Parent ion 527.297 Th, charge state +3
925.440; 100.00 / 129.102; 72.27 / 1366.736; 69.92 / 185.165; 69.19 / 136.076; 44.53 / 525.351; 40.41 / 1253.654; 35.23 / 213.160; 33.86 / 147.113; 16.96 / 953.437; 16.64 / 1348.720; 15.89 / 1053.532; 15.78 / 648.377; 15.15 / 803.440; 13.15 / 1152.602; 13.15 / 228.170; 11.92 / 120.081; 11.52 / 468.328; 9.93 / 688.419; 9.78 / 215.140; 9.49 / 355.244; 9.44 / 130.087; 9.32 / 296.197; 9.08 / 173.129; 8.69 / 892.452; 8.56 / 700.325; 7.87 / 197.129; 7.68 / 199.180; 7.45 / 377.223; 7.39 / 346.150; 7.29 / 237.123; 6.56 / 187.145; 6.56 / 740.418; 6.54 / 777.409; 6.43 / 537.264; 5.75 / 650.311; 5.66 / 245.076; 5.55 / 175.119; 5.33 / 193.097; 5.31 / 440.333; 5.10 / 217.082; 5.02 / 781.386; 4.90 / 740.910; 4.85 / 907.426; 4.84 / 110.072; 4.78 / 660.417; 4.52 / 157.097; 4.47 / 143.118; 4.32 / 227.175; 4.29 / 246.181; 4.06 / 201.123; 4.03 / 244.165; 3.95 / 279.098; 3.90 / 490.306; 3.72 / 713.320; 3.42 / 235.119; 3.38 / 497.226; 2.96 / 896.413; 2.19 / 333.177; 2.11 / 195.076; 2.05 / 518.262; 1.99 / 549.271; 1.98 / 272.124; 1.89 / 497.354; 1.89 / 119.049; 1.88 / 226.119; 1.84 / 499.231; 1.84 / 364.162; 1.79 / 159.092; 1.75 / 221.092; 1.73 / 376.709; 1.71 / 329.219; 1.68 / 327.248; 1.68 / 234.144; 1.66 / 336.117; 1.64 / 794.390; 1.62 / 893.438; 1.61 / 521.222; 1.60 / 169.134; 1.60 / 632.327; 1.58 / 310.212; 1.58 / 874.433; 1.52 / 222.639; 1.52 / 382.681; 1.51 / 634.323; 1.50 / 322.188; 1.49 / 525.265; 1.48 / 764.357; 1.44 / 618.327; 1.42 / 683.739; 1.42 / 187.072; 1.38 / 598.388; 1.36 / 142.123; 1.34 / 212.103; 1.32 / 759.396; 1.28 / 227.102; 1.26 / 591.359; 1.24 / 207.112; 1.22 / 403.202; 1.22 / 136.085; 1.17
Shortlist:
#1 RVVIGYDEGTIMVK [strong]
Share of listed intensity explained: 35%
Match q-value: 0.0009
Annotated peaks: b2-17^2 120.08, y1-18 129.10, y1-17 130.09, immonium Y 136.08, y1 147.11, y2-18 228.17, y2 246.18, a3 327.25, internal GYD 336.12, b3 355.24, y3 377.22, internal GTIM 403.20, a4 440.33, b4 468.33, y4 490.31, a5 497.35, b5 525.35, b10-17^2 537.26, y5 591.36, y6 648.38, a6 660.42, b6 688.42, y7-18 759.40, y7 777.41, b7 803.44, y8-18 874.43, y8 892.45

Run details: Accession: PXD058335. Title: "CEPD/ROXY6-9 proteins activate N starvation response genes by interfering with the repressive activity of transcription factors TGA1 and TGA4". Sample: Arabidopsis thaliana. The sample: strain: Col-0; material: root; treatment: biotin 150 µM, 1 h; extract: streptavidin pull-down of biotinylated proteins. Proteolysis: trypsin. Measured on Q Exactive HF. Fragments with a clear isotope pattern were recalculated as singly charged ions.